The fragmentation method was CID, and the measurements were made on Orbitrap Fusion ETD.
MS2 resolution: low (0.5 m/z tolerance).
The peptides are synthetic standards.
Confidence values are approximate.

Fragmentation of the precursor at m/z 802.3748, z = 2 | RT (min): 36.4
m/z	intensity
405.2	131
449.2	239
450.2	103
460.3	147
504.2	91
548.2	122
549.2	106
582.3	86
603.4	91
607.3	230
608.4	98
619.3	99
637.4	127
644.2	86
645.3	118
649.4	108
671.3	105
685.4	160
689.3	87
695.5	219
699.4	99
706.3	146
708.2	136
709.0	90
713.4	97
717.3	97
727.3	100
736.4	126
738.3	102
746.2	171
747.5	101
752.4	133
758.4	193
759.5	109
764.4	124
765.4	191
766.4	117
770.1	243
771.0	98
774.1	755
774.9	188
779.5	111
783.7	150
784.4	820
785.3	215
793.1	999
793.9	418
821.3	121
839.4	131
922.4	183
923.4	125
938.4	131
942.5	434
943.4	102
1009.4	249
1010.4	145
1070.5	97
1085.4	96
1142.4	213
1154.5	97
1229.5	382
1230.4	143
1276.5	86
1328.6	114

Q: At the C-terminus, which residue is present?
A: R (arginine).

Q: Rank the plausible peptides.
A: {"TSSVSGM[Oxidation]TTEFWVR": "firm"}

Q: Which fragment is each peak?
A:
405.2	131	unknown
449.2	239	unknown
450.2	103	unknown
460.3	147	y3
504.2	91	unknown
548.2	122	unknown
549.2	106	unknown
582.3	86	unknown
603.4	91	unknown
607.3	230	y4
608.4	98	y4 isotope
619.3	99	unknown
637.4	127	unknown
644.2	86	unknown
645.3	118	unknown
649.4	108	unknown
671.3	105	unknown
685.4	160	unknown
689.3	87	unknown
695.5	219	unknown
699.4	99	unknown
706.3	146	unknown
708.2	136	unknown
709.0	90	unknown
713.4	97	unknown
717.3	97	unknown
727.3	100	unknown
736.4	126	y5
738.3	102	unknown
746.2	171	unknown
747.5	101	unknown
752.4	133	unknown
758.4	193	unknown
759.5	109	unknown
764.4	124	unknown
765.4	191	unknown
766.4	117	unknown
770.1	243	unknown
771.0	98	unknown
774.1	755	unknown
774.9	188	unknown
779.5	111	unknown
783.7	150	unknown
784.4	820	unknown
785.3	215	unknown
793.1	999	parent-H2O++
793.9	418	unknown
821.3	121	unknown
839.4	131	unknown
922.4	183	unknown
923.4	125	unknown
938.4	131	y7
942.5	434	unknown
943.4	102	unknown
1009.4	249	unknown
1010.4	145	unknown
1070.5	97	unknown
1085.4	96	y8
1142.4	213	y9
1154.5	97	unknown
1229.5	382	y10
1230.4	143	y10 isotope
1276.5	86	unknown
1328.6	114	y11

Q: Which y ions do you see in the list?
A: y3, y4, y5, y7, y8, y9, y10 and y11.

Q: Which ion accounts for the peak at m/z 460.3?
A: The ion y3 accounts for m/z 460.3: the last 3 residues (WVR), charge 1+.

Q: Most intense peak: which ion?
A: The annotation at m/z 793.1 is parent-H2O++, which stands for the whole peptide after loss of water.